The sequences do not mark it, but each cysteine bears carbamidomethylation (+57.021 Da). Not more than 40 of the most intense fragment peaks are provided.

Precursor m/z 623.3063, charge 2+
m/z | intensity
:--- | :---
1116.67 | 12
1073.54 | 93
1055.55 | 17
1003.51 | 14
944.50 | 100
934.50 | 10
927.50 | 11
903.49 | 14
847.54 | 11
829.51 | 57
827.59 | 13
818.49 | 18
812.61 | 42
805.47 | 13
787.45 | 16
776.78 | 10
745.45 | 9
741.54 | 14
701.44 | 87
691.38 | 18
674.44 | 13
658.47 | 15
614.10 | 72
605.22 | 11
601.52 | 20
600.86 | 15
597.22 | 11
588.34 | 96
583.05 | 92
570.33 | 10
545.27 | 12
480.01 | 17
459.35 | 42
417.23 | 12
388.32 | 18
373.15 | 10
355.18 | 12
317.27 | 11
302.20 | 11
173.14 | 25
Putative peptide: TAEDQLEAAAAR
Match probability: 0.99
Modifications: none | Monoisotopic mass: 1244.5997 Da | Bond coverage: 8 of 11 | Neutral mass: 1244.598 Da | Residues the ladder does not order: T1-A2, A10-R12
Fragment annotation: 173.14 = b2; 302.20 = b3; 317.27 = y3; 388.32 = y4; 417.23 = b4; 459.35 = y5; 545.27 = b5; 570.33 = y6-H2O; 588.34 = y6; 614.10 = parent-H2O++; 658.47 = b6; 701.44 = y7; 787.45 = b7; 829.51 = y8; 927.50 = y9-NH3; 944.50 = y9; 1055.55 = y10-H2O; 1073.54 = y10

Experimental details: Sample details: run type: fraction series; organism: Candidatus Nanohaloarchaeum antarcticus with Halorubrum lacusprofundi (enrichment co-culture); material: cells (whole cell protein extract); extract: SDS-PAGE gel slice, in-gel trypsin digest; fraction: gel slice below 52 kDa. The proteins were cleaved with trypsin. MS/MS acquired on Orbitrap Fusion Lumos. Fragment tolerance: 0.5 m/z.